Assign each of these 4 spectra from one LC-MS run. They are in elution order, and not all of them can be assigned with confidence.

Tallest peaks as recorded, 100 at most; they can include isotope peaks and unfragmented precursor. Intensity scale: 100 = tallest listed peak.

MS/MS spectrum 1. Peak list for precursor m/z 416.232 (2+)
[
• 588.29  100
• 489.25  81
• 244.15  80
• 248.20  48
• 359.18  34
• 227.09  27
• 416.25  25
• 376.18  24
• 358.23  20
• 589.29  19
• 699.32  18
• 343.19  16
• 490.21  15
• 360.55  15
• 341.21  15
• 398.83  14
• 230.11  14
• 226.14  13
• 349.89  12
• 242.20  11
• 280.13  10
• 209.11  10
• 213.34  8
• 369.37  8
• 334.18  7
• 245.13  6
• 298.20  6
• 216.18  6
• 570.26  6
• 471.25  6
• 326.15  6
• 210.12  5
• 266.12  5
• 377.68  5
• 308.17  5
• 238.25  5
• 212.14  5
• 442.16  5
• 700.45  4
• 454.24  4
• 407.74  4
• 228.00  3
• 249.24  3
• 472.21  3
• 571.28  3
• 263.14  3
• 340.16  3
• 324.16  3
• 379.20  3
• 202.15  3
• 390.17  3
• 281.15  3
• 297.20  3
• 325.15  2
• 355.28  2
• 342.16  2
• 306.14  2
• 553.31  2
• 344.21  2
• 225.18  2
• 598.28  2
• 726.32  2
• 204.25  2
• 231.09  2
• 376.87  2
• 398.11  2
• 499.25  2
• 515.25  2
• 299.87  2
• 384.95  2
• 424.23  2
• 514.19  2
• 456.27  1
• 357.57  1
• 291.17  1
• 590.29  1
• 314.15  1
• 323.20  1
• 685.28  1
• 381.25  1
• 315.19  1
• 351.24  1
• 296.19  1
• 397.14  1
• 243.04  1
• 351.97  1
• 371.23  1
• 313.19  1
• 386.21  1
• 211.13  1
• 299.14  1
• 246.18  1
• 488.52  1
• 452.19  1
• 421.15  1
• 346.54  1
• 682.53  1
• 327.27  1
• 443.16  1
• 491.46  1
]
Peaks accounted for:
248.20	y2
376.18	y3
489.25	y4
588.29	y5
244.15	b2
343.19	b3
230.11	y2-H2O
358.23	y3-H2O
471.25	y4-H2O
570.26	y5-H2O
349.89	y6-H2O^2
226.14	b2-H2O
227.09	b2-NH3
326.15	b3-NH3
216.18	a2
359.18	y6^2 or y3-NH3
490.21	y4+i
589.29	y5+i
Interpretation: DQVLQTK (confidence 0.95)

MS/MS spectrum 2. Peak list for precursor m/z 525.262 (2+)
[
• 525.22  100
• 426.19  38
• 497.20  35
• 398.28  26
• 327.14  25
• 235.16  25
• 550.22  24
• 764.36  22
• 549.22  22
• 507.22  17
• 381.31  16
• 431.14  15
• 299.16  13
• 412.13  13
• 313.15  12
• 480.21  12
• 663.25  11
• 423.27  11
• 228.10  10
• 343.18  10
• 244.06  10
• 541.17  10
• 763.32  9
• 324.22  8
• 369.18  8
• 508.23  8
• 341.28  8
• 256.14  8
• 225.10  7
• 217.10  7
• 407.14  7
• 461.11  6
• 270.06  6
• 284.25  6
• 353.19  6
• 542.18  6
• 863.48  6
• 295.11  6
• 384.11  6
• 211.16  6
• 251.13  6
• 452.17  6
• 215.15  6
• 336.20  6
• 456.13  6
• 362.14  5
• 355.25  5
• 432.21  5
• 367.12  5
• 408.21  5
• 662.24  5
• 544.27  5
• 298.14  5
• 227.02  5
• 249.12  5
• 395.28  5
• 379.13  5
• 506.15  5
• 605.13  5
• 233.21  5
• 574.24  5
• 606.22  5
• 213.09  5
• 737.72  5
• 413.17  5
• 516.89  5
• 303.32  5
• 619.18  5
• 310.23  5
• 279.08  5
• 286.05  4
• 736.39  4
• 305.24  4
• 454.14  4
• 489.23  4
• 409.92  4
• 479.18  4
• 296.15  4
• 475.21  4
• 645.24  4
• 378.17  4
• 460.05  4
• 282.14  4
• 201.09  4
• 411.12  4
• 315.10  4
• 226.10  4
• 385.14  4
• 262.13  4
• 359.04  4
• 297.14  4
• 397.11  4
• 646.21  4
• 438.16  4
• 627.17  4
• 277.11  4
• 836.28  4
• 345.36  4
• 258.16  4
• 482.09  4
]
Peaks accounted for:
235.16	y2
431.14	y4
544.27	y5
279.08	b2
336.20	b3
407.14	b4
506.15	b5
619.18	b6
251.13	a2
379.13	a4
432.21	y4+i
Interpretation: YDGAVLPVSE (confidence 0.75)

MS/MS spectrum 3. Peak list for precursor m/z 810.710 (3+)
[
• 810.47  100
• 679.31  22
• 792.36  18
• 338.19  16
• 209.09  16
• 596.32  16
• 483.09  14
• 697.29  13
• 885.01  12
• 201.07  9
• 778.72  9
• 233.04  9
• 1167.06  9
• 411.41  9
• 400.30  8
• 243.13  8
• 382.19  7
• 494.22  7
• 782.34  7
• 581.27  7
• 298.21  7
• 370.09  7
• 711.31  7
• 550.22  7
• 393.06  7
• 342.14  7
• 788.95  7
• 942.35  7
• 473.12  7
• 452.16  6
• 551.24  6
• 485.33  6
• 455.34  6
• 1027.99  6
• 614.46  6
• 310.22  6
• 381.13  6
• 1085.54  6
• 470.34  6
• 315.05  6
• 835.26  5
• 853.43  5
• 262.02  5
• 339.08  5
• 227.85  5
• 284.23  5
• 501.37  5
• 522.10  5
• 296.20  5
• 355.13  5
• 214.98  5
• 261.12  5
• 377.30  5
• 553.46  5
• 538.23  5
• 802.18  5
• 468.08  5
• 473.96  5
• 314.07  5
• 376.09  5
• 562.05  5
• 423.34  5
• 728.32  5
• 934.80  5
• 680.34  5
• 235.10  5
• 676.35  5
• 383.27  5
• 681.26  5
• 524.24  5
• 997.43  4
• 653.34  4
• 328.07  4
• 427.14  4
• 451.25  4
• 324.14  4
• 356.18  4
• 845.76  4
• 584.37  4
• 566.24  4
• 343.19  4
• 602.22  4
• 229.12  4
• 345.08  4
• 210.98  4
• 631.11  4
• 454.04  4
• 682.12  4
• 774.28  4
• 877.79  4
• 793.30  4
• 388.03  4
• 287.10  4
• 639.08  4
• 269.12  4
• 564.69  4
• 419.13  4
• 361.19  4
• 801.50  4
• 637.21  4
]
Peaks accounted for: none
Interpretation: unidentified

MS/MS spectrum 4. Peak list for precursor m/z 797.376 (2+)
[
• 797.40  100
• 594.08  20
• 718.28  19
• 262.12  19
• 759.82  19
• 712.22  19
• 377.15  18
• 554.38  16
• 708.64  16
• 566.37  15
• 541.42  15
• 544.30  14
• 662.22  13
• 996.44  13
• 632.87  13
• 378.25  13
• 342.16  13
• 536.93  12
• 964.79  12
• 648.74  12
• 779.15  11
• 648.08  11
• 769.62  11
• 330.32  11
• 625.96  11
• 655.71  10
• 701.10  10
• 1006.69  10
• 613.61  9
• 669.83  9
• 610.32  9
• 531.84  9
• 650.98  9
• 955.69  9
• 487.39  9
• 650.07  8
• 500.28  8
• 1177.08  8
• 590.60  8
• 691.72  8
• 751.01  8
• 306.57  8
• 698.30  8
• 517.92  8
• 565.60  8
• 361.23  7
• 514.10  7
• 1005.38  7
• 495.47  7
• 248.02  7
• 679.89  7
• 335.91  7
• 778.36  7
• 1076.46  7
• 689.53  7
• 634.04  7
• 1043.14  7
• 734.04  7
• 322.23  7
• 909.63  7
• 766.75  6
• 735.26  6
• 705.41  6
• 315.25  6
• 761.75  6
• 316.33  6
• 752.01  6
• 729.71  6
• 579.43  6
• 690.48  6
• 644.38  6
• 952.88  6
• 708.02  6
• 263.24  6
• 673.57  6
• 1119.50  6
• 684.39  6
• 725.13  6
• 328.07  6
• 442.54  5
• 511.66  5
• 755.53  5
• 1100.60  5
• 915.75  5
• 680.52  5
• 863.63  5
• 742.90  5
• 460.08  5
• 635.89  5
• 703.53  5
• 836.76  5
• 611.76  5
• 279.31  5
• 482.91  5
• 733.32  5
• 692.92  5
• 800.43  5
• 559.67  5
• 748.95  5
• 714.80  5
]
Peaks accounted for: none
Interpretation: no reliable match

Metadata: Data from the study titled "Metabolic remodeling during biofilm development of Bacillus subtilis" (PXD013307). This sample is of Bacillus subtilis subsp. subtilis NCIB 3610 = ATCC 6051 = DSM 10 origin. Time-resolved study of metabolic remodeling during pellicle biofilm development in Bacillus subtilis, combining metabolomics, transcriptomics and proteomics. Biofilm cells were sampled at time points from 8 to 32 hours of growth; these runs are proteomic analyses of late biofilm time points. Sample details: strain: NCIB 3610; material: pellicle biofilm cells; time: 28 h. Proteins were cut into peptides with trypsin. Note that fragmentation was by HCD. Fragment masses are of low resolution, good to about 0.5 m/z.